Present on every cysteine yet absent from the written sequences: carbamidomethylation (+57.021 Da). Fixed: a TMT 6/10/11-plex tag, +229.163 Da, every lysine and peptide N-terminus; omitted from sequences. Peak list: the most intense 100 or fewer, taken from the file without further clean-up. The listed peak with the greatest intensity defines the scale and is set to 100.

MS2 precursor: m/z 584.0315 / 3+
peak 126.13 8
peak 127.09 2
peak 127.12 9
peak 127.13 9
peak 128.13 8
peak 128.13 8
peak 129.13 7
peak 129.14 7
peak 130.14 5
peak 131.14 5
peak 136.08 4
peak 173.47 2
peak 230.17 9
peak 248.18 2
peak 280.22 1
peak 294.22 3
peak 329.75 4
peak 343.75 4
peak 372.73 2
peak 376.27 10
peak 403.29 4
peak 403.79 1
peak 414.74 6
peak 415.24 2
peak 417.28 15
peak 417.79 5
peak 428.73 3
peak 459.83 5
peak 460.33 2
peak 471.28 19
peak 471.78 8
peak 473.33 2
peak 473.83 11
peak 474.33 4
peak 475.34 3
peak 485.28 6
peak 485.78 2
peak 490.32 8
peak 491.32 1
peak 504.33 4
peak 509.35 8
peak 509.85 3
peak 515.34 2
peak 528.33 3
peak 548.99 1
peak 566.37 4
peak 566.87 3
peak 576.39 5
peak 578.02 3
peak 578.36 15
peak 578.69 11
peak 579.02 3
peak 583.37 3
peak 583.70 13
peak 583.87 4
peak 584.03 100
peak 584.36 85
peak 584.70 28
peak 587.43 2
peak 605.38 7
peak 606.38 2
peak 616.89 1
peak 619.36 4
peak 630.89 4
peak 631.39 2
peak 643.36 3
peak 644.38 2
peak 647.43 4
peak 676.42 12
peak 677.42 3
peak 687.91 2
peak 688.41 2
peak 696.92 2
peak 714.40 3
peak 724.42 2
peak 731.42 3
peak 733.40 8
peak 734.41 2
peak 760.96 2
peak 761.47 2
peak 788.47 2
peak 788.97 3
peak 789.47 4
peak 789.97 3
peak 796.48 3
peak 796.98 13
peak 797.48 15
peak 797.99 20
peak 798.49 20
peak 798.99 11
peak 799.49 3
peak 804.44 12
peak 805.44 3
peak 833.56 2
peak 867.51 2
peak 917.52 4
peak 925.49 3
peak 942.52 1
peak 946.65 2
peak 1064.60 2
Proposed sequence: KVFIANENK, 99%
Mods: only the fixed ones
Formula: C72[13C]12H139N16[15N]3O20
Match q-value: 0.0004
Protein match: Metalloendopeptidase-like protein (CTHT_0036690, G0S7K9)
Taxon: Chaetomium thermophilum
Residues the ladder does not order: none
Peak assignments: tag reporter 126.13, tag reporter 127.12, tag reporter 127.13, tag reporter 128.13, tag reporter 128.13, tag reporter 129.13, tag reporter 129.14, tag reporter 130.14, tag reporter 131.14, cleaved tag 230.17, b1^2 294.22, b2^2 343.75, y1 376.27, b3^2 417.28, b3^2 iso1 417.79, b4^2 473.83, b4^2 iso1 474.33, y2 490.32, y2 iso1 491.32, b5^2 509.35, b5^2 iso1 509.85, b6^2 566.37, b6^2 iso1 566.87, precursor-18^3 578.02, precursor-17^3 578.36, precursor-17^3 iso1 578.69, precursor-17^3 iso2 579.02, precursor^3 584.03, precursor^3 iso1 584.36, precursor^3 iso2 584.70, b1 587.43, y3 619.36, b7^2 630.89, b7^2 iso1 631.39, b8^2 687.91, b8^2 iso1 688.41, y4 733.40, y4 iso1 734.41, y5 804.44, y5 iso1 805.44, b3 833.56, y6 917.52, b4 946.65, y7 1064.60

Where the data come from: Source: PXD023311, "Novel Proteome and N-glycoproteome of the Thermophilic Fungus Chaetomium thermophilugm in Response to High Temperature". The sample originates from Thermochaetoides thermophila. The sample: strain: CGMCC 3.17990; material: mycelium; medium: CCM medium; time: 3 days growth; temperature: 30, 50 and 55 °C mixed in one TMT set; fraction: 2. The protease here was trypsin. Recorded with HCD fragmentation (instrument: Q Exactive Plus).